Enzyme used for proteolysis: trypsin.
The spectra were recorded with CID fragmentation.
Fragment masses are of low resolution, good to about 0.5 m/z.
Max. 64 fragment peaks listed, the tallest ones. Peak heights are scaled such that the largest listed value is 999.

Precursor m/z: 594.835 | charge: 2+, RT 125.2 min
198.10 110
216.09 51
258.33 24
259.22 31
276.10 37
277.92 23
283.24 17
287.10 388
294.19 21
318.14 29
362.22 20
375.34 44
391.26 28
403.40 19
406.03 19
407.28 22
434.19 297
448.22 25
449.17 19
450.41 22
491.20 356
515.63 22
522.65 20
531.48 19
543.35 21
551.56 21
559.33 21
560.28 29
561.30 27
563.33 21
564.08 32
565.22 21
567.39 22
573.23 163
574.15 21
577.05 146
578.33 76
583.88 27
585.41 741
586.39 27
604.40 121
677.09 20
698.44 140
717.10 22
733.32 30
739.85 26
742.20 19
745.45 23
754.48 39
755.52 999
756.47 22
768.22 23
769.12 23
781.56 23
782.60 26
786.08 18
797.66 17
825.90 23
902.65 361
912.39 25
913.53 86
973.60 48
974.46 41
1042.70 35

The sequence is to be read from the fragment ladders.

The 2+ precursor ion, m/z 594.835, has neutral mass 1187.655 Da.

y series from the C-terminal end, starting value H2O + H+ (19.018):
y2 276.10: +257.08 = possibly A + W, or C(+57.02) + P, or E + K/Q, or R + T (order not shown)
y3 375.34: +99.24 = V
y5 585.41: +210.07 = possibly L/I + P (order not shown)
y6 698.44: +113.03 = L/I
y7 755.52: +57.08 = G
y8 902.65: +147.13 = F
y9 973.60: +70.95 = A
From: last y ion; to: whole peptide (MH+); difference: 215.06 = possibly K/Q + S, or N + T (order not shown)

Beginning at a proton (1.007), read the b ions from the N-terminus:
b2 216.09: +215.08 = possibly K/Q + S, or N + T (order not shown)
b3 287.10: +71.01 = A
b4 434.19: +147.09 = F
b5 491.20: +57.01 = G
b6 604.40: +113.20 = L/I
b 913.53: +309.13 = a gap (residues unknown)
b 1042.70: +129.17 = E
Mass difference, last b ion to MH+ minus H2O: 127.95 = K/Q

Together the steps give <215.08>AFGL<210.07>VE(K/Q), with each open stretch written as its mass. Leu and Ile weigh the same, so both are written L.

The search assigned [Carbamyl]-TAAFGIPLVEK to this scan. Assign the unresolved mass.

215.08: [Carbamyl]-TA, 215.091 by calculation
210.07: PL, 210.137 by calculation
Total: 1187.655 Da calculated, 1187.655 Da from the precursor.

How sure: fairly high, 90%
Assigned peaks:
- 198.10: b2-H2O
- 216.09: b2
- 276.10: y2
- 287.10: b3
- 375.34: y3
- 434.19: b4
- 491.20: b5
- 567.39: y5-H2O
- 585.41: y5
- 604.40: b6
- 698.44: y6
- 755.52: y7
- 756.47: y7 isotope
- 902.65: y8
- 913.53: b9
- 973.60: y9
- 1042.70: b10